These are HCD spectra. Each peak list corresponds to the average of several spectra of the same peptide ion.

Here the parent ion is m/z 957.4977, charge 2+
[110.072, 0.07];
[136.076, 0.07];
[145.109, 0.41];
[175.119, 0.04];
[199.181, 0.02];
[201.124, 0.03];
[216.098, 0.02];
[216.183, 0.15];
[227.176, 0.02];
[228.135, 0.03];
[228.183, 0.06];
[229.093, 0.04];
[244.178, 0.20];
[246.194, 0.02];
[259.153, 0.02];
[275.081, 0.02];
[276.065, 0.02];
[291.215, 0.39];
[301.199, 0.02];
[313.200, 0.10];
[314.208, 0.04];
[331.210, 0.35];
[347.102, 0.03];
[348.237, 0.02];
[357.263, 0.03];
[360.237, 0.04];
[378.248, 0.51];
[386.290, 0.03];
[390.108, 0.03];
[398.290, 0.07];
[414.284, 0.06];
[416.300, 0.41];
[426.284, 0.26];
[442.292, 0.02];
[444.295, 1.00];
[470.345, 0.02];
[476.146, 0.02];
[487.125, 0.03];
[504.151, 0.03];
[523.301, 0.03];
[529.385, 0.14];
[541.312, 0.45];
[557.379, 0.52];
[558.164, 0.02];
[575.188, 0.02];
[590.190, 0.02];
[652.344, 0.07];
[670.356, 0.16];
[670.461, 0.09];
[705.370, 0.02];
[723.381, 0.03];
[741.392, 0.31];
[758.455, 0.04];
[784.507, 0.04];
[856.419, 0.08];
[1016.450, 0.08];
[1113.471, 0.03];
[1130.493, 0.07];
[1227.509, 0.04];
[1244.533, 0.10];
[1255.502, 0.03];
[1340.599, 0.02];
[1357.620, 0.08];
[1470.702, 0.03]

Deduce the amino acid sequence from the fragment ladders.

Precursor m/z 957.4977 at 2+ works out to 1912.981 Da neutral mass.

Reading the y ions from the C-terminus, with water plus a proton (19.018) as the start:
y1 291.215: +272.197 = K(+144.10)
y2 378.248: +87.033 = S
y3 541.312: +163.064 = Y
y4 670.356: +129.044 = E
y5 741.392: +71.036 = A
y6 856.419: +115.027 = D
y ion 1016.450: +160.031 = tentatively C + G, order unknown
y ion 1130.493: +114.043 = N
y ion 1244.533: +114.040 = N
y ion 1357.620: +113.087 = L/I
y ion 1470.702: +113.082 = L/I
Beyond the last y ion, up to the whole peptide (MH+): 443.29 = a gap (residues unknown)

From a start of one proton (1.007), the b ions read from the N-terminal end:
b1 244.178: +243.171 = V with the terminal +144.10
b2 331.210: +87.032 = S
b3 444.295: +113.085 = L/I
b4 557.379: +113.084 = L/I
b5 670.461: +113.082 = L/I
b6 784.507: +114.046 = N

From these steps alone: [iTRAQ4plex]-VSLLLNN[gap 160.031]DAEYSK[iTRAQ4plex]. Mass does not tell L from I, so L stands for either.

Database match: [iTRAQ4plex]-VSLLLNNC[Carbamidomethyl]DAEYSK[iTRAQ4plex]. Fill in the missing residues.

The gap of 160.031 is C[Carbamidomethyl], calculated 160.031.
Whole peptide: calculated 1912.981 Da, measured 1912.981.

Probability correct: 0.99
Ion assignments: 136.076 [immonium Y], 145.109 [whole tag], 199.181 [internal-LL-CO], 201.124 [internal-SL], 216.183 [a1], 227.176 [internal-LL], 228.135 [internal-LN], 229.093 [internal-NN], 244.178 [b1], 275.081 [internal-NC[Carbamidomethyl]], 276.065 [internal-C[Carbamidomethyl]D], 291.215 [y1], 313.200 [b2-H2O], 314.208 [internal-SLL], 331.210 [b2], 347.102 [internal-C[Carbamidomethyl]DA], 360.237 [y2-H2O], 378.248 [y2], 390.108 [internal-NC[Carbamidomethyl]D], 416.300 [a3], 426.284 [b3-H2O], 444.295 [b3], 476.146 [internal-C[Carbamidomethyl]DAE], 504.151 [internal-NNC[Carbamidomethyl]D], 523.301 [y3-H2O], 529.385 [a4], 541.312 [y3], 557.379 [b4], 652.344 [y4-H2O], 670.356 [y4], 670.461 [b5], 723.381 [y5-H2O], 741.392 [y5], 784.507 [b6], 856.419 [y6], 1016.450 [y7], 1113.471 [y8-NH3], 1130.493 [y8], 1227.509 [y9-NH3], 1244.533 [y9], 1340.599 [y10-NH3], 1357.620 [y10], 1470.702 [y11]